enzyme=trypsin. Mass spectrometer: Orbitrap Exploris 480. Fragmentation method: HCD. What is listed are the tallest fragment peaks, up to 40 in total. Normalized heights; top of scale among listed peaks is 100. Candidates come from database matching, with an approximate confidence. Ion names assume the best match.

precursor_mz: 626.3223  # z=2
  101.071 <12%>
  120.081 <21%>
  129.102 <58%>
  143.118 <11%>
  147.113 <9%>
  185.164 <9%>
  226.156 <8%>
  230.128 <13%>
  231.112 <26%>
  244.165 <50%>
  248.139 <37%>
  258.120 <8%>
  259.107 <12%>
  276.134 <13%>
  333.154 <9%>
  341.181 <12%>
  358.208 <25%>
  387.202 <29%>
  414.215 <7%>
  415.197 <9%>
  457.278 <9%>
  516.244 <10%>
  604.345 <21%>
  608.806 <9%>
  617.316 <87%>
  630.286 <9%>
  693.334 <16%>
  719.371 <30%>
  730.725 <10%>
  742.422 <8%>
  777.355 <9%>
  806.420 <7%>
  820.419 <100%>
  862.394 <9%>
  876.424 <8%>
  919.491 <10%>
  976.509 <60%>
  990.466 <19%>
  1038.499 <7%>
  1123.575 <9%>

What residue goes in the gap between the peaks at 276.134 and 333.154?
Observed difference: 57.020. Matching residue: glycine (G). Residue mass: 57.021.

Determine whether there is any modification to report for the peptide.
Modifications to report: none.

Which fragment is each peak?
y_1 147.113, y_2 244.165, y_3 358.208, y_4 457.278, y_5 604.345, y_6 719.371, y_7 820.419, y_8 919.491, y_9 976.509, y_10 1123.575, b_2 276.134, b_3 333.154, y_1-H2O 129.102, y_2-H2O 226.156, y_3-NH3 341.181, b_2-H2O 258.120, b_2-NH3 259.107, b_4-H2O 414.215, b_4-NH3 415.197, b_5-NH3 516.244, b_6-H2O 630.286, b_7-H2O 777.355, b_8-H2O 876.424, b_9-H2O 990.466, a_1 101.071, a_2 248.139, precursor-H2O 2+ 617.316, imm F 120.081

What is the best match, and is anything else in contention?
QFGVTDFVNPK (0.99)

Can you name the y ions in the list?
y1, y2, y3, y4, y5, y6, y7, y8, y9 and y10.

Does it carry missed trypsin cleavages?
Missed cleavages: none.